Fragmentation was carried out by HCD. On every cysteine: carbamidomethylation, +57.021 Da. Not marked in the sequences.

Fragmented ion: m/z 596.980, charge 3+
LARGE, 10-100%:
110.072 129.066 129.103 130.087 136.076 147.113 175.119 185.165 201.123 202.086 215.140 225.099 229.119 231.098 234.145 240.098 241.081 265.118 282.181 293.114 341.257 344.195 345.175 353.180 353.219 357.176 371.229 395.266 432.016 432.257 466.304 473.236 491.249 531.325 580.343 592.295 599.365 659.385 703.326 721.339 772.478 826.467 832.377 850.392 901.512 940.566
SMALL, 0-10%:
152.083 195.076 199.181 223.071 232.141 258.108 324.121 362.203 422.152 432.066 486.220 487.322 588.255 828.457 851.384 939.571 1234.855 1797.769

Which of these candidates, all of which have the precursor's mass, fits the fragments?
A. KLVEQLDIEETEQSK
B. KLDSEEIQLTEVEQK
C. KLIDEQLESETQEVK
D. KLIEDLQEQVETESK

A (KLVEQLDIEETEQSK).

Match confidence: very strong, 99%
Fragment assignments:
mz,ion
129.103,y1-H2O
130.087,y1-NH3
147.113,y1
234.145,y2
341.257,b3
344.195,y3-H2O
345.175,y3-NH3
357.176,int VEQ
362.203,y3
473.236,y4-H2O
486.220,int EQLD
491.249,y4
580.343,b5-H2O
592.295,y5
703.326,y6-H2O
721.339,y6
826.467,b7
832.377,y7-H2O
850.392,y7